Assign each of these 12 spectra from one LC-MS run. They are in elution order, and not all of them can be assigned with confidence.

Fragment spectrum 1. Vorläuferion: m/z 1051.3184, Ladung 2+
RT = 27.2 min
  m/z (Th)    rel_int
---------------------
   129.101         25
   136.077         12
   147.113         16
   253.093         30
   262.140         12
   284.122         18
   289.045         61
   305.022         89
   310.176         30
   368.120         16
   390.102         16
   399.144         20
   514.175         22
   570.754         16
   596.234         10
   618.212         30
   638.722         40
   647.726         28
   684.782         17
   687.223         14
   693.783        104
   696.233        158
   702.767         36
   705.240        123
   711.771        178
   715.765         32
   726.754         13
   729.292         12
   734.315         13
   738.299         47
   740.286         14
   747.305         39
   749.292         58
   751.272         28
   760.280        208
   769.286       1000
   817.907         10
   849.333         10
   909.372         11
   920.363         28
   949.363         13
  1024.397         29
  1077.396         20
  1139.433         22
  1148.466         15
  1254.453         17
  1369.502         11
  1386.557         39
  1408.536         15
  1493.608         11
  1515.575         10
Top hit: no reliable match

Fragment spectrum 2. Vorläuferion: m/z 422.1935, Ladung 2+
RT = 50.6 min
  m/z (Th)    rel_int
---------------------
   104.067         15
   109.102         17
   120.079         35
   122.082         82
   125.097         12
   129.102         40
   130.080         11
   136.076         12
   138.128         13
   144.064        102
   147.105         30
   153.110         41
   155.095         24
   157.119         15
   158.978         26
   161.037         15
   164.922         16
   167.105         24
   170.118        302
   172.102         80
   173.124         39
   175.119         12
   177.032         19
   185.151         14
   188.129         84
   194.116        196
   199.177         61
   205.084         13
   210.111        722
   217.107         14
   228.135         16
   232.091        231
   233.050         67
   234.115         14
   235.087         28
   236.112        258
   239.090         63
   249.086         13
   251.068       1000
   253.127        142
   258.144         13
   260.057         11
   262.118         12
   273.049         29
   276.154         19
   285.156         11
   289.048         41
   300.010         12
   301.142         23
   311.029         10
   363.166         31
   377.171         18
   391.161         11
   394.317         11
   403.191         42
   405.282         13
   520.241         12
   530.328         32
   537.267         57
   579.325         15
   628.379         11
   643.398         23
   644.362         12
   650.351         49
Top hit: unassigned

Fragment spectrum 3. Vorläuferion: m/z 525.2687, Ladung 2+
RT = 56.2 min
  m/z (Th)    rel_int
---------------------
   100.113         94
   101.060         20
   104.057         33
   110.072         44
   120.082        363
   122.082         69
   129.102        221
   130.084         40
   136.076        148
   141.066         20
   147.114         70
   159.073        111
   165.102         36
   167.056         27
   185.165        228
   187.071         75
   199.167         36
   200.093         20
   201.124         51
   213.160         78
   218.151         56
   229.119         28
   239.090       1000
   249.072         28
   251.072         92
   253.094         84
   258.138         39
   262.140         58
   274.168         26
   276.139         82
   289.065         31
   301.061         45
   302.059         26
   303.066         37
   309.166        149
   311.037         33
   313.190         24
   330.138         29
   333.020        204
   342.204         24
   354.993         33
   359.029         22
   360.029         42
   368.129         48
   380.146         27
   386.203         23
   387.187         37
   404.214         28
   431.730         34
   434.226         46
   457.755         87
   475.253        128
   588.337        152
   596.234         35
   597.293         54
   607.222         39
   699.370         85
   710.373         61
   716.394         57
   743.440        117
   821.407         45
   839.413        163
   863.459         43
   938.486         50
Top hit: DAFQLAQEK
Certainty: highly likely
Modifications: none
Elemental formula: C46H72N12O16
Monoisotopic mass: 1048.5189 Da
Backbone bonds with an ion: 6 of 8
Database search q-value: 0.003
Peak annotations: imm(F) 120.082, y1-H2O 129.102, y1-NH3 130.084, y1 147.114, b2 187.071, y3-H2O 386.203, y3-NH3 387.187, y3 404.214, y4 475.253, y5 588.337, y6-NH3 699.370, y6 716.394, y7 863.459

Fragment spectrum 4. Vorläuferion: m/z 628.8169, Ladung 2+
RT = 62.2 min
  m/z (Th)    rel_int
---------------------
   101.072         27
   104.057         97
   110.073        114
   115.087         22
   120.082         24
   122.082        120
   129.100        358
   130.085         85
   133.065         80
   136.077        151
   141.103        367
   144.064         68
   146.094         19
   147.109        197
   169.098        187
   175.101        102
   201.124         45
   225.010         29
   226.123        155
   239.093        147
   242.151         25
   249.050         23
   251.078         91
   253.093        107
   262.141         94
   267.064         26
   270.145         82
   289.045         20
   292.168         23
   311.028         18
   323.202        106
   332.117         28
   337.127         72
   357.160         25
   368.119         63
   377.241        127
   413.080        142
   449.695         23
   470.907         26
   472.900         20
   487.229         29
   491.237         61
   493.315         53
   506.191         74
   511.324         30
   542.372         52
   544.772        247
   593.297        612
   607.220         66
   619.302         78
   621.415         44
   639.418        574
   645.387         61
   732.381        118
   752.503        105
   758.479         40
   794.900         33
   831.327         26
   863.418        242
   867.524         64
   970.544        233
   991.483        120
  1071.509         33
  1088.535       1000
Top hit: APPQMIQNMAR
Certainty: almost certain
Modifications: none
Elemental formula: C52H89N17O15S2
Monoisotopic mass: 1255.6165 Da
Backbone bonds with an ion: 7 of 10
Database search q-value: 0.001
Peak annotations: imm(Q) 101.072, a2 141.103, b2 169.098, int. IQ 242.151, int. PQM 357.160, y4 491.237, y9++ 544.772, y10++ 593.297, y5 619.302, y6 732.381, y7 863.418, y8 991.483, y9-NH3 1071.509, y9 1088.535
Apparently also in the isolation window: SSICDIPPKGLK (2+, m/z 629.35): b5 506.191, y6 639.418, y7 752.503, y9 970.544

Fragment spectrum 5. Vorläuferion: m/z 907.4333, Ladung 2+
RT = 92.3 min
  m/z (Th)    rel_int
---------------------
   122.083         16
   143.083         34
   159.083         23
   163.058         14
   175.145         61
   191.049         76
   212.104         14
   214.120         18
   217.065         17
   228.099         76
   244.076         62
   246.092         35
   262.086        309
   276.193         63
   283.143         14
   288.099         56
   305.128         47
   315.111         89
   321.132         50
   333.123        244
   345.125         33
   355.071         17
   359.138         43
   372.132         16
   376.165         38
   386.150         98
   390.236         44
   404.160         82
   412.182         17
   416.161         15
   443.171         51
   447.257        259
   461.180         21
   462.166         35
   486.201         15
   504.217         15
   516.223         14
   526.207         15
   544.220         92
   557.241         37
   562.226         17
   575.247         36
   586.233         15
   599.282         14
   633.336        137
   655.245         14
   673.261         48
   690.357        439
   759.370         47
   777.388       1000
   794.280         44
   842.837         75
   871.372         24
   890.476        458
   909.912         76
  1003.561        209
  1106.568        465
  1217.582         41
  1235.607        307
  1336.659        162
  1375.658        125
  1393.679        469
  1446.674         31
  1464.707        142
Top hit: no peptide assigned

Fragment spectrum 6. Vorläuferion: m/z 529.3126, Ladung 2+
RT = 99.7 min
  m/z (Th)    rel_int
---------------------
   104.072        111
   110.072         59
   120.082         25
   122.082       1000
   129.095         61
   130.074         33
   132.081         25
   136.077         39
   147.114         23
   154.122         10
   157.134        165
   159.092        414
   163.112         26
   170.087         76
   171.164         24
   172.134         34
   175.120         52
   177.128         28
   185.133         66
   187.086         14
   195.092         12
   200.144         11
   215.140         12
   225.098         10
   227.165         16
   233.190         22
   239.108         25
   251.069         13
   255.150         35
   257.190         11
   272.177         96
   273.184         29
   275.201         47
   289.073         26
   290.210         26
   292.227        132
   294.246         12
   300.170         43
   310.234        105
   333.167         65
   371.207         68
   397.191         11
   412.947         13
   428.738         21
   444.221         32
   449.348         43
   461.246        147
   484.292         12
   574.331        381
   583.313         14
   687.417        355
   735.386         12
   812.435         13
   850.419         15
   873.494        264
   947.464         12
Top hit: ALWLLQGTR
Certainty: more likely than not
Peak annotations: a2 157.134, imm(W) 159.092, y1 175.120, int. LW-CO 272.177, int. LW 300.170, b3 371.207, y7-NH3++ 428.738, y4-NH3 444.221, y4 461.246, b4 484.292, y5 574.331, y6 687.417, y7 873.494

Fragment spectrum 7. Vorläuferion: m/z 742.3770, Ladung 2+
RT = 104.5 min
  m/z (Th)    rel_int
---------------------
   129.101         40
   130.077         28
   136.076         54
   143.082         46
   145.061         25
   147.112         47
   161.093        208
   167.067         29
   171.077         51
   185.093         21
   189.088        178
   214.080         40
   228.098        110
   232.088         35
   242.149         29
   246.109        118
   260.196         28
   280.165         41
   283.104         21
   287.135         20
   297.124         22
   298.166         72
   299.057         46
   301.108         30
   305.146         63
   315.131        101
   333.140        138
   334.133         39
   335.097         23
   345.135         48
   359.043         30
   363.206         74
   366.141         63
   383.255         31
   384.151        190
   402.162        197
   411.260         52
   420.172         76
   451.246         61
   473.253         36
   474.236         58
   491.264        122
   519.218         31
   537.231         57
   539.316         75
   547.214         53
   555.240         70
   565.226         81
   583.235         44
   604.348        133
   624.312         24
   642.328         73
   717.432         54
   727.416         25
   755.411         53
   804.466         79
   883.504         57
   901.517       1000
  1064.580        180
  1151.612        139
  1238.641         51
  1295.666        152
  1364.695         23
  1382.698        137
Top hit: TSSGSRHRPASGQR
Certainty: less likely
Also possible: TSGSSRHRPASGQR - less likely
Two adjacent residues could be the other way round.
Peak annotations, taking the likeliest candidate: a2 161.093, b2-H2O 171.077, b2 189.088, a4 305.146, b4-H2O 315.131, b4 333.140, b5-H2O 402.162, b5 420.172, y9 1064.580, y10 1151.612, y12 1295.666, y13-H2O 1364.695, y13 1382.698

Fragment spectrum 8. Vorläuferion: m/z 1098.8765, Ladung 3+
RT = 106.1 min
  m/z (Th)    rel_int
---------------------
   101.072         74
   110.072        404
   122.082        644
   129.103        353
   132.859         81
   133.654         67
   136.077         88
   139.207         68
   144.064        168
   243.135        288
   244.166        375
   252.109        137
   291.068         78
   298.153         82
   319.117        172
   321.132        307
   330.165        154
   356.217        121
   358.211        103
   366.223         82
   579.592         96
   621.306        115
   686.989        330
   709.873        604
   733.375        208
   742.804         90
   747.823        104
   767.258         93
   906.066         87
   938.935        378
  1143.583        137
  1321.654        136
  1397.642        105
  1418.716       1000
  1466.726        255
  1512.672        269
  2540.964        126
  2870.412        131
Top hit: TDLYQWKPESTYIHNPPFFQTTELNPK
Certainty: about even
Peak annotations: imm(H) 110.072, imm(Y) 136.077, y2 244.166, int. HN 252.109, b3 330.165, y3 358.211, y12++ 709.873, b15++ 938.935, y11 1321.654, y12 1418.716, b12 1512.672

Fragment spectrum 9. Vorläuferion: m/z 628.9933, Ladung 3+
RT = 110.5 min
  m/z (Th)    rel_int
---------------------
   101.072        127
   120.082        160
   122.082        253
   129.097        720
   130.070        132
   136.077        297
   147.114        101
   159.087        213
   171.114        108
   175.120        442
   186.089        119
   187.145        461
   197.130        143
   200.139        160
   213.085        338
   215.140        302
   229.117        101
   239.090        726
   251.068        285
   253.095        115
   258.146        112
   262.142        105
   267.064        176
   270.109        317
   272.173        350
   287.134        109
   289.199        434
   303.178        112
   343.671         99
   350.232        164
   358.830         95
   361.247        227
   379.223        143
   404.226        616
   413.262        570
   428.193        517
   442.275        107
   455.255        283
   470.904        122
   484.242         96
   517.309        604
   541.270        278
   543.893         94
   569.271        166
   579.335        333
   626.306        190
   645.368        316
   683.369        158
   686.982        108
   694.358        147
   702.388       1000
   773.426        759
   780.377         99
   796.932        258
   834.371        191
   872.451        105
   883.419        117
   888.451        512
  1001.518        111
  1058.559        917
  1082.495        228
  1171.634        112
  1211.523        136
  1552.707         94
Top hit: none found
Seems to contain ions of: SGIPDGWLGLDAGQLTQR (3+, m/z 628.66): y1 175.120, b3 258.146, y2 303.178, y3 404.226, y4 517.309, y5 645.368, y6 702.388, y7 773.426, y8 888.451, y10 1058.559

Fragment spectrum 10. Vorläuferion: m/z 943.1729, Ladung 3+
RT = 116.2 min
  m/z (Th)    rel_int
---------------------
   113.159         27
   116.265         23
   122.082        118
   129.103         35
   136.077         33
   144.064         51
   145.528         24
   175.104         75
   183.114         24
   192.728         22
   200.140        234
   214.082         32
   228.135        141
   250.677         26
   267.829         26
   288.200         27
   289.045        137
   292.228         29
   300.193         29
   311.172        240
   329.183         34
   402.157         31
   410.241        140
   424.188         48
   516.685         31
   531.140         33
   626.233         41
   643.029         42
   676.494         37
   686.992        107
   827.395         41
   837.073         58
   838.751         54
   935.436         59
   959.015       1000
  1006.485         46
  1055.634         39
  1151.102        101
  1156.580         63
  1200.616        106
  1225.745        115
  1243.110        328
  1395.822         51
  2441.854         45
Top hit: NLTVVSNNCGTTDLGLGLLLNNGQLKR
Certainty: about even
Also possible: NITVVSNNCGTTDLGLGLLLNNGQLKR - about even
I/L variants: identical fragment masses.
Peak annotations, taking the likeliest candidate: a2 200.140, b2 228.135, int. TVV 300.193, b3-H2O 311.172, b3 329.183, b4-H2O 410.241, y9 1055.634, y22++ 1151.102, y11 1225.745, y13 1395.822

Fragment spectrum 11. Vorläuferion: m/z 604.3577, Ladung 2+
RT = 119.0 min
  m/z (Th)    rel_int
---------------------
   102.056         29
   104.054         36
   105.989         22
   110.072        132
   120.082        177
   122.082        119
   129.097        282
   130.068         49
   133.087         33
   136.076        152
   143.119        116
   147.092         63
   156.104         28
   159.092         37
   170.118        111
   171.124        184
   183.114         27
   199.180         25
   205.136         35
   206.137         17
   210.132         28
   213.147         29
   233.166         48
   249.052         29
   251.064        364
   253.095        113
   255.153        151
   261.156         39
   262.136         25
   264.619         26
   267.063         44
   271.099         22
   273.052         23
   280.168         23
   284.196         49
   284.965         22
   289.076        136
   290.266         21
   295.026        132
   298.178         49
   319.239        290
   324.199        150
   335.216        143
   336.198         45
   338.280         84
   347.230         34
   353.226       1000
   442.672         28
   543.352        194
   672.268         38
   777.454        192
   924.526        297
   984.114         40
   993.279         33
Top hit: GLIFSFPVTVK
Certainty: about even
Peak annotations: imm(F) 120.082, a2 143.119, b3 284.196, y3 347.230, y5 543.352, y7 777.454, y8 924.526

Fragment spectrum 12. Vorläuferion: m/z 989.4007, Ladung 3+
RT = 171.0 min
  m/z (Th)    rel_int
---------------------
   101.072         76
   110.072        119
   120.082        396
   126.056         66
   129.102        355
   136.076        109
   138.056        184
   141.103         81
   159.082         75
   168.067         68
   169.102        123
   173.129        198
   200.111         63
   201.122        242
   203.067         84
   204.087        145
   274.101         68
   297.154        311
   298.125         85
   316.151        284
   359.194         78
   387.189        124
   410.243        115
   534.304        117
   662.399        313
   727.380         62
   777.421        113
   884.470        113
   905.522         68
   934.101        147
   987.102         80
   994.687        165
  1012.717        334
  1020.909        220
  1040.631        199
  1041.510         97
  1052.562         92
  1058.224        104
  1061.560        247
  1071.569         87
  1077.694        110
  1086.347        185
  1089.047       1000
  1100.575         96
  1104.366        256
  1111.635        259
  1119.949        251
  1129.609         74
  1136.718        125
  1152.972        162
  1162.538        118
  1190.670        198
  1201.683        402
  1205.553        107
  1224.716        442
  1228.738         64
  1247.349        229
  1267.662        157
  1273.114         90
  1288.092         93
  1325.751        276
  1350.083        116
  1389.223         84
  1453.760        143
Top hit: unknown

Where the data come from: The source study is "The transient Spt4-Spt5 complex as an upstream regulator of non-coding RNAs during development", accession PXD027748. The material is from Paramecium tetraurelia. The study examines the role of the Spt4-Spt5 elongation complex in germline non-coding transcription during meiosis in Paramecium tetraurelia. Cells expressing 3xFLAG-tagged Spt4mB or Spt5m, and control cells, were harvested at the start of the sexual cycle, and anti-FLAG pull-downs were analysed by mass spectrometry to identify interacting proteins. Experimental condition: material: whole-cell extract; time: beginning of sexual cycle (meiosis); medium: WGP medium, then starved; extract: anti-FLAG immunoprecipitate. The digesting enzyme was trypsin. Instrument | Q Exactive.